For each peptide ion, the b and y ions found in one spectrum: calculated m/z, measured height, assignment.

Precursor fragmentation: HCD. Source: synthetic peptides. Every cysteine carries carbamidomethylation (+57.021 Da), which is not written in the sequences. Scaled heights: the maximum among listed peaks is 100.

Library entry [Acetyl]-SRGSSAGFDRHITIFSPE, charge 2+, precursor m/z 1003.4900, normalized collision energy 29
245.11,40 = y2+
286.15,16 = b2+
332.15,13 = y3+
343.17,2 = b3+
517.24,3 = b5+
532.25,4 = b10++
588.27,3 = b6+
600.78,5 = b11++
657.32,13 = b12++
681.35,2 = y11++
707.84,5 = b13++
764.39,12 = b14++
792.36,3 = b8+
837.92,14 = b15++
860.92,2 = y16++
881.44,24 = b16++
907.39,100 = b9+
929.96,10 = b17++
938.97,28 = y17++
943.49,11 = y8+
1063.49,8 = b10+
1099.59,73 = y9+
1418.71,2 = y12+
1720.83,4 = y16+

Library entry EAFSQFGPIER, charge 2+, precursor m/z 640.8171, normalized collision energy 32
175.12,22 = y1+
201.09,30 = b2+
304.16,12 = y2+
348.16,8 = b3+
417.25,2 = y3+
435.19,3 = b4+
514.30,27 = y4+
563.25,2 = b5+
571.32,98 = y5+
710.31,1 = b6+
718.39,100 = y6+
846.45,29 = y7+
933.48,65 = y8+
1080.55,18 = y9+
1151.58,2 = y10+

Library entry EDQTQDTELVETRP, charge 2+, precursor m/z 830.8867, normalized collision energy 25
116.07,4 = y1+
245.08,3 = b2+
272.17,17 = y2+
373.14,19 = b3+
373.22,27 = y3+
474.18,15 = b4+
502.26,100 = y4+
601.33,41 = y5+
602.24,8 = b5+
644.82,2 = y11++
708.85,11 = y12++
714.41,32 = y6+
717.27,6 = b6+
766.37,2 = y13++
773.35,11 = b13++
818.32,5 = b7+
843.46,22 = y7+
944.50,31 = y8+
947.36,8 = b8+
1059.53,62 = y9+
1159.51,13 = b10+
1187.59,33 = y10+
1288.64,28 = y11+
1389.60,1 = b12+

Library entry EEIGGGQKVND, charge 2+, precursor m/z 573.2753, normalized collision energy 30
134.04,5 = y1+
248.09,29 = y2+
259.09,87 = b2+
347.16,2 = y3+
359.18,2 = y7++
372.18,7 = b3+
387.69,2 = y8++
429.20,2 = b4+
444.23,18 = y9++
475.25,12 = y4+
506.76,2 = b10++
603.31,3 = y5+
660.33,11 = y6+
671.30,1 = b7+
717.35,26 = y7+
774.37,100 = y8+
799.39,2 = b8+
887.46,30 = y9+
898.46,11 = b9+

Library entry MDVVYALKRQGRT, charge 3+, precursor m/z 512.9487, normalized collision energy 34
120.07,3 = y1+
247.07,53 = b2+
333.19,1 = y3+
346.14,18 = b3+
373.23,1 = y6++
429.77,4 = y7++
461.25,3 = y4+
465.29,14 = y8++
538.80,5 = b9++
546.82,92 = y9++
596.35,92 = y10++
645.89,80 = y11++
703.40,100 = y12++
1076.59,1 = b9+

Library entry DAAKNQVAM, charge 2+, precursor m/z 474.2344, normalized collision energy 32
150.06,100 = y1+
187.07,33 = b2+
221.10,47 = y2+
258.11,8 = b3+
314.66,13 = b6++
364.19,2 = b7++
386.20,5 = b4+
500.25,11 = b5+
628.30,95 = b6+
690.36,5 = y6+
727.37,17 = b7+
761.40,6 = y7+
798.41,6 = b8+

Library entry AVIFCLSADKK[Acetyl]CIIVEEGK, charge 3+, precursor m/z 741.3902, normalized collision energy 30
147.11,13 = y1+
171.11,59 = b2+
204.13,25 = y2+
284.20,41 = b3+
333.18,18 = y3+
431.27,3 = b4+
462.22,31 = y4+
561.29,33 = y5+
591.30,3 = b5+
623.35,11 = y10++
674.37,25 = y6+
680.86,9 = y11++
716.38,27 = y12++
759.90,62 = y13++
787.46,12 = y7+
816.44,55 = y14++
896.45,79 = y15++
947.49,18 = y8+
969.99,100 = y16++
1026.53,56 = y17++
1117.59,12 = y9+
1360.71,4 = y11+
1431.75,4 = y12+
1518.78,7 = y13+

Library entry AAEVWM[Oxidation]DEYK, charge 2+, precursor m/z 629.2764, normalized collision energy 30
143.08,67 = b2+
147.11,14 = y1+
272.12,71 = b3+
310.18,16 = y2+
371.19,9 = b4+
439.22,7 = y3+
444.18,16 = y6++
493.72,6 = y7++
554.25,23 = y4+
557.27,2 = b5+
701.28,32 = y5+
887.36,100 = y6+
986.43,43 = y7+
1115.47,18 = y8+

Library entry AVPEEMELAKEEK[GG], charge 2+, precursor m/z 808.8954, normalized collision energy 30
171.11,4 = b2+
261.16,16 = y1+
390.20,5 = y2+
519.24,4 = y3+
526.25,1 = b5+
610.79,1 = y9++
647.34,18 = y4+
675.32,2 = y10++
718.37,25 = y5+
723.84,100 = y11++
773.38,2 = y12++
831.46,19 = y6+
960.50,16 = y7+
1091.54,14 = y8+
1220.58,16 = y9+
1227.59,1 = b11+
1349.63,6 = y10+
1446.68,10 = y11+

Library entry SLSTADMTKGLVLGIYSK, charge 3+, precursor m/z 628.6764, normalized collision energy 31
147.11,8 = y1+
201.12,40 = b2+
234.14,18 = y2+
288.16,5 = b3+
397.21,27 = y3+
510.29,4 = y4+
539.34,4 = y10++
567.31,28 = y5+
589.86,4 = y11++
655.38,6 = y12++
680.40,22 = y6+
712.89,12 = y13++
748.41,18 = y14++
779.47,12 = y7+
798.94,15 = y15++
842.45,100 = y16++
892.55,3 = y8+
949.57,25 = y9+
992.47,3 = b10+
1077.67,9 = y10+
1105.56,3 = b11+
1178.71,7 = y11+
1309.75,2 = y12+

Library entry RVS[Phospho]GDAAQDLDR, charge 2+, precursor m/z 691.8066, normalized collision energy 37
175.12,100 = y1+
256.18,14 = b2+
290.15,7 = y2+
403.23,81 = y3+
423.18,1 = b3+
518.26,7 = y4+
595.22,5 = b5+
646.32,3 = y5+
666.26,4 = b6+
717.35,9 = y6+
737.30,3 = b7+
788.39,60 = y7+
903.42,4 = y8+
960.44,20 = y9+
980.38,4 = b9+

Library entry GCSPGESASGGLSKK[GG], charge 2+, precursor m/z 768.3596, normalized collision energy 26
218.06,6 = b2+
261.16,10 = y1+
305.09,7 = b3+
389.25,4 = y2+
459.17,1 = b5+
476.28,8 = y3+
588.21,5 = b6+
589.37,3 = y4+
616.32,100 = y12++
646.39,4 = y5+
659.83,51 = y13++
675.24,3 = b7+
703.41,9 = y6+
739.85,5 = y14++
746.28,4 = b8+
790.44,15 = y7+
833.31,2 = b9+
861.48,10 = y8+
948.51,20 = y9+
1060.44,3 = b12+
1077.55,3 = y10+
1134.57,6 = y11+
1147.47,2 = b13+
1231.63,26 = y12+
1275.56,4 = b14+
1318.66,7 = y13+

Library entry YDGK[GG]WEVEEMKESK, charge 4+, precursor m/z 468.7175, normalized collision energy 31
147.11,56 = y1+
234.14,80 = y2+
279.10,60 = b2+
289.63,12 = b4++
311.67,27 = y5++
336.12,10 = b3+
363.19,27 = y3+
376.19,18 = y6++
432.20,31 = y10+++
440.71,42 = y7++
490.24,90 = y8++
491.28,34 = y4+
512.92,31 = y11+++
554.76,61 = y9++
578.26,16 = b4+
622.32,54 = y5+
647.80,100 = y10++
751.37,65 = y6+
863.37,9 = b13++
880.41,68 = y7+
979.48,37 = y8+
1108.52,11 = y9+

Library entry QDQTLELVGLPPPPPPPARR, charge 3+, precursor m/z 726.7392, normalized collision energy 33
175.12,23 = y1+
244.09,12 = b2+
298.68,3 = y5++
347.21,15 = y6++
372.15,4 = b3+
395.74,29 = y7++
444.26,57 = y8++
492.79,39 = y9++
541.32,100 = y10++
596.36,3 = y5+
626.37,24 = y12++
675.90,21 = y13++
693.42,10 = y6+
715.33,4 = b6+
732.45,33 = y14++
790.47,19 = y7+
796.97,38 = y15++
853.51,17 = y16++
887.52,26 = y8+
904.03,24 = y17++
927.48,8 = b8+
968.06,12 = y18++
984.57,17 = y9+
1025.58,12 = y19++
1081.63,16 = y10+